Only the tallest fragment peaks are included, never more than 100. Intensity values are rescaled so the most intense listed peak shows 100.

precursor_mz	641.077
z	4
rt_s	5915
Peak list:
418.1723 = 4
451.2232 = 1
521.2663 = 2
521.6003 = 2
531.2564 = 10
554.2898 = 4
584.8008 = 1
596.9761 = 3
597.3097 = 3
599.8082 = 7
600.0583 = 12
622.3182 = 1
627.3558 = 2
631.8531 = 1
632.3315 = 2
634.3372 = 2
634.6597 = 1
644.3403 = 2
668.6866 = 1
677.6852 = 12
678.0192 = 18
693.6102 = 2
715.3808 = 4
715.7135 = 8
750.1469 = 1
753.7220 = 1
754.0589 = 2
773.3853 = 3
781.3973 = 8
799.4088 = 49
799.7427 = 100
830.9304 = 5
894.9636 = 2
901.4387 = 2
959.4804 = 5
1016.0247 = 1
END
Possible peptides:
#1 FERDLKAGTITEAEVQELIDHF (confidence 90%)
Mods: none
Formula: C114H177N29O38
Backbone bonds with an ion: 8 of 21
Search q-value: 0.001
Residues the ladder does not order: F1-E14
Marked peaks: b(21)+++ 13C (799.7427), b(21)+++ (799.4088), b(18)+++ 13C (678.0192), b(18)+++ (677.6852), y(4) (531.2564), b(14)++ (781.3973), b(19)+++ 13C (715.7135), b(15)++ (830.9304), b(17)++ (959.4804), b(15)+++ (554.2898), b(19)+++ (715.3808), y(3) (418.1723), b(16)+++ 13C (597.3097), y(6) (773.3853), b(16)+++ (596.9761), y(5) (644.3403), y(7) (901.4387), b(20)+++ 13C (754.0589), b(16)++ (894.9636), b(14)+++ 13C (521.6003), b(14)+++ (521.2663), b(20)+++ (753.7220), y(7)++ (451.2232), b(18)++ (1016.0247)

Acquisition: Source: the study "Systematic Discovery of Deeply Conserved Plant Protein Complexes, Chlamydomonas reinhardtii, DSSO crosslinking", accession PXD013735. The origin of the sample is Chlamydomonas reinhardtii. Proteins were subjected to digestion with chymotrypsin. Note that the data were acquired on Orbitrap Fusion Lumos with CID fragmentation.